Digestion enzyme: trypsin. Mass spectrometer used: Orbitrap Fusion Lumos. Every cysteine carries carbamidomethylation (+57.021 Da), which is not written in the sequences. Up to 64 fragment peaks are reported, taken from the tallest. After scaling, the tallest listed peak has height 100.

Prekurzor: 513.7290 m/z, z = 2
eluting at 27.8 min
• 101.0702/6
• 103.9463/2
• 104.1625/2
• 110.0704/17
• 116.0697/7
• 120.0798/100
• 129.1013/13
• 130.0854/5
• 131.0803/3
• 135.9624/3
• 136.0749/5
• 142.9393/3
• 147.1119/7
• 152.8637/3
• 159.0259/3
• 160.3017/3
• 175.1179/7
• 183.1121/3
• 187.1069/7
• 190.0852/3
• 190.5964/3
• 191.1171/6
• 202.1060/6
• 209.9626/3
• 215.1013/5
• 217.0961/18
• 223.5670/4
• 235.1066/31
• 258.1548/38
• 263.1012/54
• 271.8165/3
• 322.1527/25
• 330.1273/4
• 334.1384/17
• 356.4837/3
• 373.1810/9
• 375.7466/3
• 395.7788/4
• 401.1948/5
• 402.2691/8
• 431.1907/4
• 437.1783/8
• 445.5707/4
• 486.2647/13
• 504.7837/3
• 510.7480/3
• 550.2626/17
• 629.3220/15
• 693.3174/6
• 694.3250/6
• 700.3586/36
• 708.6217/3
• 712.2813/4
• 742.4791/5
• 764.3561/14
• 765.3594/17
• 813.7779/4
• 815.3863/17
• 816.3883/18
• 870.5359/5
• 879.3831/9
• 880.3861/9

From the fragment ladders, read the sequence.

With a charge of 2+, the precursor at m/z 513.7290 amounts to 1025.443 Da as a neutral molecule.

From the C-terminus, the y series, with water plus one proton (19.018) as its origin:
y1 175.1179: +156.1001 = R
y2 322.1527: +147.0348 = M(+15.99)
y3 437.1783: +115.0256 = D
y4 550.2626: +113.0843 = L/I
y5 693.3174: +143.0548 = E(+14.02)
y6 764.3561: +71.0387 = A
y7 879.3831: +115.0270 = D
Subtracting the last y ion from MH+: 147.07 = F

b series, N-terminal end first, starting from the mass of a proton (1.007):
b2 263.1012: +262.0939 = maybe D + F, or M + M; order not shown
b3 334.1384: +71.0372 = A

Peptide matched to the spectrum: FDAE(me)LDM(ox)R, computed mass 1025.449 Da. These steps cannot tell L from I.

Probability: 90%
Assigned peaks: 120.08 (imm(F)) | 175.12 (y1) | 187.11 (int. AE(me)-28) | 215.10 (int. AE(me)) | 235.11 (a2) | 258.15 (y2-64) | 263.10 (b2) | 322.15 (y2) | 330.13 (int. DAE(me)) | 334.14 (b3) | 373.18 (y3-64) | 431.19 (y7-18^2) | 437.18 (y3) | 486.26 (y4-64) | 550.26 (y4) | 629.32 (y5-64) | 693.32 (y5) | 700.36 (y6-64) | 764.36 (y6) | 815.39 (y7-64) | 879.38 (y7) | 880.39 (y7 13C)